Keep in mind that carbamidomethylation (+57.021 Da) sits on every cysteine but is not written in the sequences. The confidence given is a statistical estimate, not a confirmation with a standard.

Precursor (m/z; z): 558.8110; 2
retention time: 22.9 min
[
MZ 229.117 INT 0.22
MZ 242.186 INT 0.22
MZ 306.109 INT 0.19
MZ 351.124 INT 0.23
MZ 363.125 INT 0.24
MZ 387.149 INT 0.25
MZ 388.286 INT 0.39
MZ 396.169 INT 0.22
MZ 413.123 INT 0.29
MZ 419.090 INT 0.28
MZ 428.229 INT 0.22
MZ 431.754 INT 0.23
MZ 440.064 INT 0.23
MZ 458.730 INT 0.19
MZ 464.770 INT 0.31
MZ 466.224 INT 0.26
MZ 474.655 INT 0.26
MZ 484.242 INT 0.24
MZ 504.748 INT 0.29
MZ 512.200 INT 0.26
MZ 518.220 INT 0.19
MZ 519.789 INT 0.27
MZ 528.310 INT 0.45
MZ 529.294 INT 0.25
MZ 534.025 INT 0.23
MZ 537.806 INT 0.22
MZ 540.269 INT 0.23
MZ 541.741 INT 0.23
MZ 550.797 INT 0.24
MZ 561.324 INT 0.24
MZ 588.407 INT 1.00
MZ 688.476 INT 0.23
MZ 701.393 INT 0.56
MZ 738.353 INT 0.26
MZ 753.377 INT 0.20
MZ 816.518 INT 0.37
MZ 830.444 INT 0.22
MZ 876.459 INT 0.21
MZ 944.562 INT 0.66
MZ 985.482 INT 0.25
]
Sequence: [Carbamyl]-EQEVSILKK
How sure: 80%
Runners-up: n/a
Fragment ions:
[
MZ 229.117 INT 0.22 [?]
MZ 242.186 INT 0.22 [?]
MZ 306.109 INT 0.19 [?]
MZ 351.124 INT 0.23 [?]
MZ 363.125 INT 0.24 [?]
MZ 387.149 INT 0.25 [?]
MZ 388.286 INT 0.39 [y(3)]
MZ 396.169 INT 0.22 [?]
MZ 413.123 INT 0.29 [b(3)-17]
MZ 419.090 INT 0.28 [?]
MZ 428.229 INT 0.22 [?]
MZ 431.754 INT 0.23 [?]
MZ 440.064 INT 0.23 [?]
MZ 458.730 INT 0.19 [?]
MZ 464.770 INT 0.31 [?]
MZ 466.224 INT 0.26 [?]
MZ 474.655 INT 0.26 [?]
MZ 484.242 INT 0.24 [?]
MZ 504.748 INT 0.29 [?]
MZ 512.200 INT 0.26 [b(4)-17]
MZ 518.220 INT 0.19 [?]
MZ 519.789 INT 0.27 [?]
MZ 528.310 INT 0.45 [?]
MZ 529.294 INT 0.25 [?]
MZ 534.025 INT 0.23 [?]
MZ 537.806 INT 0.22 [?]
MZ 540.269 INT 0.23 [?]
MZ 541.741 INT 0.23 [?]
MZ 550.797 INT 0.24 [?]
MZ 561.324 INT 0.24 [?]
MZ 588.407 INT 1.00 [y(5)]
MZ 688.476 INT 0.23 [?]
MZ 701.393 INT 0.56 [?]
MZ 738.353 INT 0.26 [?]
MZ 753.377 INT 0.20 [?]
MZ 816.518 INT 0.37 [y(7)]
MZ 830.444 INT 0.22 [?]
MZ 876.459 INT 0.21 [?]
MZ 944.562 INT 0.66 [y(8)]
MZ 985.482 INT 0.25 [?]
]

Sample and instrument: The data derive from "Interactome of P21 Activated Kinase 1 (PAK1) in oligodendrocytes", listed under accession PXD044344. Organism(s): Rattus norvegicus. The sample: material: primary oligodendrocyte culture cells; treatment: anti-PAK1 immunoprecipitation; time: 4 days in vitro; extract: PAK1 immunoprecipitate, in-gel trypsin digest. The protease used was trypsin. The mass spectrometer was timsTOF Pro.